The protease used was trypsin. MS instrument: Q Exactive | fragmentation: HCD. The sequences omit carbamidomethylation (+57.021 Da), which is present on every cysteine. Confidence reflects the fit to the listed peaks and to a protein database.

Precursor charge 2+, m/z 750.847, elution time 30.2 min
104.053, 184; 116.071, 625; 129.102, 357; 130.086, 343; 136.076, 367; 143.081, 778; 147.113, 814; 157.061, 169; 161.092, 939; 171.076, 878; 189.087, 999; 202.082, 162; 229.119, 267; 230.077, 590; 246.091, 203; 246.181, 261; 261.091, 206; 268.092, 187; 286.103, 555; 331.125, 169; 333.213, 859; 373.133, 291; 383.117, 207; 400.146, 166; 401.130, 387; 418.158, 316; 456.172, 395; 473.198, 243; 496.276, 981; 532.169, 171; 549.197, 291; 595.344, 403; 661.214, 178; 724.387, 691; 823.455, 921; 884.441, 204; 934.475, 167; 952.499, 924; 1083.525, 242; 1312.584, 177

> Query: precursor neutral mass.
Mass (neutral) 1499.679 Da, computed as (m/z − 1.00728) × 2.

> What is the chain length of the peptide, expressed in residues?
Residue count: 13.

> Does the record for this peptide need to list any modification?
No reportable modification.

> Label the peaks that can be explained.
{"104.05": "immonium M", "129.10": "y1-H2O", "130.09": "y1-NH3", "136.08": "immonium Y", "147.11": "y1", "161.09": "a2", "171.08": "b2-H2O", "189.09": "b2", "202.08": "int(DN-CO)", "229.12": "int(EV)", "230.08": "int(DN)", "246.09": "int(NM)", "246.18": "y2", "261.09": "int(ME)", "286.10": "b3-H2O", "331.13": "int(TDN)", "333.21": "y3", "400.15": "b4-H2O", "401.13": "b4-NH3", "418.16": "b4", "496.28": "y4", "532.17": "b5-NH3", "549.20": "b5", "595.34": "y5", "661.21": "b6-NH3", "724.39": "y6", "823.46": "y7", "952.50": "y8"}

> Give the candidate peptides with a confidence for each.
1) STDNMEVEVYSVK, 0.99

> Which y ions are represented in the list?
y1, y2, y3, y4, y5, y6, y7 and y8.